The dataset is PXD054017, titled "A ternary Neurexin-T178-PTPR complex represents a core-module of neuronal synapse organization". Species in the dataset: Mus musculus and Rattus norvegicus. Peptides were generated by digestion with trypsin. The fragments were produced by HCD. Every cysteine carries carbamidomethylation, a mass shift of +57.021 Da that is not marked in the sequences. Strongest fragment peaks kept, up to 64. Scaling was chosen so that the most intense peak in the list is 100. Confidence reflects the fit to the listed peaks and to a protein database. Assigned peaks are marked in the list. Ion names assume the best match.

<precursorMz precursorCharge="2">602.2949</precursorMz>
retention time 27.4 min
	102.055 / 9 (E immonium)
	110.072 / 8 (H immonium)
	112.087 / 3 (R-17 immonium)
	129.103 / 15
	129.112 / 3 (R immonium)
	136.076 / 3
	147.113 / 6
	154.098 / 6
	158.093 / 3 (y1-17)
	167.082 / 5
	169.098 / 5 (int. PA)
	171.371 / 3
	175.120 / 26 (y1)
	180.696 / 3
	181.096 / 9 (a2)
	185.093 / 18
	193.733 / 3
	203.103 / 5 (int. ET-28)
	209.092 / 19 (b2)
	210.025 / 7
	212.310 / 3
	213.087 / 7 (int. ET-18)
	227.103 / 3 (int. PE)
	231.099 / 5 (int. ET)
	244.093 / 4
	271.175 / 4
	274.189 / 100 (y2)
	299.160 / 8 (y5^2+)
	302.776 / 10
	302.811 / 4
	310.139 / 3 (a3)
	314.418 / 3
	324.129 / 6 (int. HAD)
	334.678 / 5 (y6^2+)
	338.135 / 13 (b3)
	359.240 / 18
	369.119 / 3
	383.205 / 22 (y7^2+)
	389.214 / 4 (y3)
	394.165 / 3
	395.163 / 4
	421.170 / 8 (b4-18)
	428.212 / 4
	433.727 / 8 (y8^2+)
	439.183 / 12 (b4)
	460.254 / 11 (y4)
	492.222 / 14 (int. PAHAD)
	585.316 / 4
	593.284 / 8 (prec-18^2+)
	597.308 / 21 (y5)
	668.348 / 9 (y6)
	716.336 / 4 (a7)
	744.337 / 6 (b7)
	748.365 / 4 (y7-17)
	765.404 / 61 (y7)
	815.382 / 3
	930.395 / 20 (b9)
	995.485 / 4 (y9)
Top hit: [-17.0265]-QPETPAHADVR
Chance of being right: 99%
Modifications: cyclisation to pyroglutamate on the N-terminus
Formula: C51H78N16O18
Calculated monoisotopic mass: 1202.5680 Da
Precursor mass error: +6.0 ppm
Backbone bonds with an ion: 9 of 10
Observed mass: 1202.575 Da
Order not fixed by the main ion series: Q1-P2